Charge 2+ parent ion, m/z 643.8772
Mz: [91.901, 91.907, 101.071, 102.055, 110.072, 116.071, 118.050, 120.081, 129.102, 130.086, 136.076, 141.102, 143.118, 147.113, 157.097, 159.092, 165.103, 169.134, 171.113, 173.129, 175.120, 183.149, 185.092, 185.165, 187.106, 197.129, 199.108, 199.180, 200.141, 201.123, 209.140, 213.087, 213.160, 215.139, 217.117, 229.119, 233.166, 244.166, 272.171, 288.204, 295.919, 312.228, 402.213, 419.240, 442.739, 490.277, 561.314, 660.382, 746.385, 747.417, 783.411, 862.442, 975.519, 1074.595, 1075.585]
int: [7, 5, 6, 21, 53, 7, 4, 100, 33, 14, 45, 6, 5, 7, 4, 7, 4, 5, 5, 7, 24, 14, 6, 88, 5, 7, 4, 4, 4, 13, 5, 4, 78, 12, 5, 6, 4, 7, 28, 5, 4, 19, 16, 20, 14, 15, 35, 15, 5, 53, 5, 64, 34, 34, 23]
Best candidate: LVVIDSVAAPFR (99%)
PTMs: none; Molecular formula: C60H99N15O16; Monoisotopic mass: 1285.7394 Da; Precursor mass error: +0.3 ppm; Intensity explained: 61%; Backbone bonds with an ion: 9 of 11; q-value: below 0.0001; Organism: Homo sapiens; Stretches of unproven order: L1-V2, P10-F11
Identified fragments: 120.081 -> immonium F, 185.165 -> a(2), 213.160 -> b(2), 862.442 -> y(8), 747.417 -> y(7), 561.314 -> y(5), 975.519 -> y(9), 1074.595 -> y(10), 175.120 -> y(1), 419.240 -> y(3), 312.228 -> b(3), 402.213 -> y(3)-17, 660.382 -> y(6), 490.277 -> y(4), 201.123 -> ID-28 internal, 229.119 -> ID internal, 171.113 -> VA internal, 143.118 -> VA-28 internal, 187.106 -> SV internal

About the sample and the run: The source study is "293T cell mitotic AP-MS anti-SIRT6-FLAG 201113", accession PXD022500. The sample under study is from Homo sapiens. Sample details: strain: HEK293T; material: cells; treatment: paclitaxel (mitotic arrest); time: mitosis; medium: DMEM with 10% fetal bovine serum; extract: anti-FLAG immunoprecipitation, in-gel digest. Peptides were generated by digestion with trypsin. Recorded with HCD fragmentation (instrument: Q Exactive HF).